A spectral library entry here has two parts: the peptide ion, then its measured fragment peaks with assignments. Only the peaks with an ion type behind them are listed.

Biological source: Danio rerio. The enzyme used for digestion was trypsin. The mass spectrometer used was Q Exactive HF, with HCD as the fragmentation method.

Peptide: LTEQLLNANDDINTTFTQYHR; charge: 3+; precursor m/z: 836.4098
175.119,46 [y1]
197.129,70 [b2-H2O]
240.098,50 [internal-EQ-H2O]
258.110,37 [internal-EQ]
312.178,36 [y2]
326.171,32 [b3-H2O]
359.157,32 [internal-TEQ]
472.237,58 [b4]
475.238,38 [y3]
567.311,40 [b5-H2O]
585.323,48 [b5]
603.303,41 [y4]
704.350,57 [y5]
851.413,56 [y6]
896.899,34 [y15-NH3 2+]
905.410,100 [y15 2+]
952.454,59 [y7]
961.952,92 [y16 2+]
1018.489,59 [y17 2+]
1167.556,84 [y9]
Match confidence: high, 99%